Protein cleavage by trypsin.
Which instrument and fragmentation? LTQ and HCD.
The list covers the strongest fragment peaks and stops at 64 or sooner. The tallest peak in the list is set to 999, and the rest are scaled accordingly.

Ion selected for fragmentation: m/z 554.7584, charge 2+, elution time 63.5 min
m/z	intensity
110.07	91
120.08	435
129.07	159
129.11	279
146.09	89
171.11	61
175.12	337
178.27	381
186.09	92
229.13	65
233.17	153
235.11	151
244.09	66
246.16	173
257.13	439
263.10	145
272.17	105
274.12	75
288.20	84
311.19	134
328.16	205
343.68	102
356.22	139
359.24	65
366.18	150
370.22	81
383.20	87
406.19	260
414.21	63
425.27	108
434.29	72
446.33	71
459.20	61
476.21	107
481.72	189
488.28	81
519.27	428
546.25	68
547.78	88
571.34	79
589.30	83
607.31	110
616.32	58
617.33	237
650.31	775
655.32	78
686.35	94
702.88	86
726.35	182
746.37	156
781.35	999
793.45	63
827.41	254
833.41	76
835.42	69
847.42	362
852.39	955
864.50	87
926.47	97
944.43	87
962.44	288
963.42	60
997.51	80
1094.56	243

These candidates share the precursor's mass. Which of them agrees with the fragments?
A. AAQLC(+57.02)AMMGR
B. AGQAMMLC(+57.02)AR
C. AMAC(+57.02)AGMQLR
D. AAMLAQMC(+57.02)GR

Pick B, AGQAMMLC(+57.02)AR.

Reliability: high, 99%
What each peak is: {"781.35": "y6", "852.39": "y7", "650.31": "y5", "257.13": "b3", "519.27": "y4", "175.12": "y1", "406.19": "y3", "328.16": "b4", "246.16": "y2", "129.07": "b2", "186.09": "int. GQ", "274.12": "int. LC(+57.02)", "229.13": "a3", "459.20": "b5", "963.42": "y8-NH3"}